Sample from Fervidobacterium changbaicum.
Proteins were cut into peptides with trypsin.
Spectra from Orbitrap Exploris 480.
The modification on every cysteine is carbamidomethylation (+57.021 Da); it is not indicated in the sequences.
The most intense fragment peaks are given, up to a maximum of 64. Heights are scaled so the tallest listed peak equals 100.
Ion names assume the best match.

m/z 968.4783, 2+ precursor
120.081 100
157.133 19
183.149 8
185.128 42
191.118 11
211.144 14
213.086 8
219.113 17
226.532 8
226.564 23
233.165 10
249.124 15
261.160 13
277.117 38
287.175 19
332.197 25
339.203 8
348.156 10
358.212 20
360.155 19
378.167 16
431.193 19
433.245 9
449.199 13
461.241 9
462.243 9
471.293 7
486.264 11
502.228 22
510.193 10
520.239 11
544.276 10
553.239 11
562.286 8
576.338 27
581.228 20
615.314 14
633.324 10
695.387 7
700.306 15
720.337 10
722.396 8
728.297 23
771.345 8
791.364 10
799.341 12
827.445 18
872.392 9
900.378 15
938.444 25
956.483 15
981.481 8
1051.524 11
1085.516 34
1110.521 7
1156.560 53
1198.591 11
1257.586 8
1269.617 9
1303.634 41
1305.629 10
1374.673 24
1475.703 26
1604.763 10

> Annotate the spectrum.
120.081: immonium F, 1156.560: y11, 185.128: b2, 1303.634: y12, 277.117: internal-FE, 1085.516: y10, 576.338: y5, 1475.703: y14, 332.197: b3, 1374.673: y13, 358.212: internal-PIF, 360.155: internal-FET-H2O, 157.133: a2, 827.445: y8, 219.113: internal-AF, 378.167: internal-FET, 249.124: internal-FE-CO, 956.483: y9, 615.314: b6-H2O, 211.144: internal-PI, 449.199: internal-AFET, 261.160: internal-IF, 191.118: internal-AF-CO, 233.165: internal-IF-CO, 544.276: b5-H2O, 348.156: internal-AFE, 633.324: b6, 720.337: b14-H2O²⁺, 1604.763: y15, 433.245: a4, 461.241: b4, 183.149: internal-PI-CO, 562.286: b5, 471.293: internal-PIFL, 695.387: y6-H2O

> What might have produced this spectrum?
LAFETAFAEEGGHPIFLS
Confidence in the match: 99%

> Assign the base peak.
The ion immonium F accounts for m/z 120.081: the immonium ion of phenylalanine.